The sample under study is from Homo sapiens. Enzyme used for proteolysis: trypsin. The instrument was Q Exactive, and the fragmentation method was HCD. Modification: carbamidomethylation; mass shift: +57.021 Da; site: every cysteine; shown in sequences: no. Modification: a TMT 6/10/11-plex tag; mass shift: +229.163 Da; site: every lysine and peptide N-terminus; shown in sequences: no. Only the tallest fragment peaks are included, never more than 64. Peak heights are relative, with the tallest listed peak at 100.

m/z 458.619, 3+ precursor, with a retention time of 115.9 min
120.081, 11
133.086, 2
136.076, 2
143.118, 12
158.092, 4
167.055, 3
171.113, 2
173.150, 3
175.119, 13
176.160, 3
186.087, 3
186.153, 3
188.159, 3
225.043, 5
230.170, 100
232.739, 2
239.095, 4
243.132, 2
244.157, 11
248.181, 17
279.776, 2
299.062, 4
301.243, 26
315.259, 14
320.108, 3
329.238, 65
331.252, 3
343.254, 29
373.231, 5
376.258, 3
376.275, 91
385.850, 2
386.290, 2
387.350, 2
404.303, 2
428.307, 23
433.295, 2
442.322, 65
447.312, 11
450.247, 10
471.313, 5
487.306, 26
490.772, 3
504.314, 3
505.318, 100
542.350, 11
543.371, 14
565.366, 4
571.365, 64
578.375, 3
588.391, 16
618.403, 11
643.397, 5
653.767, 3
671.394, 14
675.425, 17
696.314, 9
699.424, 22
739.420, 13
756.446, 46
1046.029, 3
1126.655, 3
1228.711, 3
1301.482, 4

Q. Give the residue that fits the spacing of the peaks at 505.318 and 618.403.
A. The residue mass of leucine or isoleucine (L/I) is 113.084, which matches the gap of 113.085.

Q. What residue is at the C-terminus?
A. Lysine, written K.

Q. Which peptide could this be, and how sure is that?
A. VLEQGLEK
Confidence: high
Other candidates: none found

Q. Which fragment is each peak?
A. 376.275 [y1], 505.318 [y2], 618.403 [y3], 675.425 [y4], 329.238 [b1], 442.322 [b2], 571.365 [b3], 699.424 [b4], 756.446 [b5], 487.306 [y2-H2O], 244.157 [y2-H2O^2+], 739.420 [b5-NH3], 301.243 [a1], 543.371 [a3], 143.118 [int GL-CO], 158.092 [int QG-CO], 171.113 [int GL], 186.087 [int QG], 243.132 [int LE], 230.170 [tag ion]